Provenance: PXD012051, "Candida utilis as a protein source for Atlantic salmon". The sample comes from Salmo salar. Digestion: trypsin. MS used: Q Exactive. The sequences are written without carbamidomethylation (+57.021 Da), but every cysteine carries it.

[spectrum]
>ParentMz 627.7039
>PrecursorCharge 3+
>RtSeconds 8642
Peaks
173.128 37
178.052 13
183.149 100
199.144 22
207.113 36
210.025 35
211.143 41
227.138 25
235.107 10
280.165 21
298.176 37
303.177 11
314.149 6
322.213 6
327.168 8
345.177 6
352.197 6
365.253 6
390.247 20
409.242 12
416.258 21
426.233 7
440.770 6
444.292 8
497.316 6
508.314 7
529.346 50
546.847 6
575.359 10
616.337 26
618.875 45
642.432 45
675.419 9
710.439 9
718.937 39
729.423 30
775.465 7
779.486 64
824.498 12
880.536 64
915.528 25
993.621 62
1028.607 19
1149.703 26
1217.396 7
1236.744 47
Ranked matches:
* FSPISISGVLTHLLLGAR (confidence 99%)
Modifications: none; Molecular formula: C87H145N23O23; Calculated mass: 1880.0884 Da; Intensity explained: 72%; Backbone bonds with an ion: 14 of 17; Measured neutral mass: 1880.090 Da; Peptide ends: one end was not made by the enzyme; Order taken from the database: F1-S2, G16-R18
Fragment annotation:
183.15 → PI-CO internal
207.11 → a2
211.14 → PI internal
235.11 → b2
280.17 → SPI-H2O internal
298.18 → SPI internal
303.18 → y3
314.15 → b3-H2O
345.18 → SISG internal
352.20 → LTH internal
390.25 → y7^2
416.26 → y4
440.77 → y8^2
497.32 → y9^2
529.35 → y5
546.85 → y10^2
575.36 → y11^2
618.88 → y12^2
642.43 → y6
675.42 → y13^2
718.94 → y14^2
775.47 → y15^2
779.49 → y7
880.54 → y8
993.62 → y9
1149.70 → y11
1236.74 → y12